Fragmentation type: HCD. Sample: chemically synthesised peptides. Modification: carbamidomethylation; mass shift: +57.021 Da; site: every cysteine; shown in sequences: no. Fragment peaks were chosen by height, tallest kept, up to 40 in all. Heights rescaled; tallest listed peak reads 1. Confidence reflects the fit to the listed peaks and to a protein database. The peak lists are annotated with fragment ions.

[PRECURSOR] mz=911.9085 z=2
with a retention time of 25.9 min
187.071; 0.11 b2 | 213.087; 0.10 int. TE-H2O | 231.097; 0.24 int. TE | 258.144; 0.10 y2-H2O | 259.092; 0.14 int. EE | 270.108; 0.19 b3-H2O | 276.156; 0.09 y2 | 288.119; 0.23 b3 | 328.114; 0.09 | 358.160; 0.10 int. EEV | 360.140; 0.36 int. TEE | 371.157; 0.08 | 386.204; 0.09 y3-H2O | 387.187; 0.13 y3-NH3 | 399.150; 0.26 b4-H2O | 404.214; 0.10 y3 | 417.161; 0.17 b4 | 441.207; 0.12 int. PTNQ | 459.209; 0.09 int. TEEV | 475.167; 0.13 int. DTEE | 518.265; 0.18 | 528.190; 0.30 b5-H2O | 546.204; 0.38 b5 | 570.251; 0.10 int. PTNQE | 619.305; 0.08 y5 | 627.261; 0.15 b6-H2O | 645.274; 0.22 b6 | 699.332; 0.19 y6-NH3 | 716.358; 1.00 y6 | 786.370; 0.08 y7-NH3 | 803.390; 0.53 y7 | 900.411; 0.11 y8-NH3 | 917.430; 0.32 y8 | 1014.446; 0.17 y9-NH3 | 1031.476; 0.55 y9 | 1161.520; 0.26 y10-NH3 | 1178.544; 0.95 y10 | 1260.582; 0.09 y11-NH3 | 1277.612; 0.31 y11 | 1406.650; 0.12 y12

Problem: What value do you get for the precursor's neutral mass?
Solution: 1821.802 Da, from (m/z − 1.00728) × 2.

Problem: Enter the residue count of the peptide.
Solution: Peptide length = 16 residues.

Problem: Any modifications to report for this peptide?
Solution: No modifications to list.

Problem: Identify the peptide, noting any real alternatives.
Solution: {"ADTEEVFNNSPTNQEK": "99%"}

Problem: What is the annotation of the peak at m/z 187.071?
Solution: It is b2 at m/z 187.071: the first 2 residues (AD), charge 1+.

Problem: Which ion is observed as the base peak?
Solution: The ion y6 gives the peak at m/z 716.358; it corresponds to the last 6 residues (PTNQEK), charge 1+.

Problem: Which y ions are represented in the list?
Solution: y2, y3, y5, y6, y7, y8, y9, y10, y11 and y12.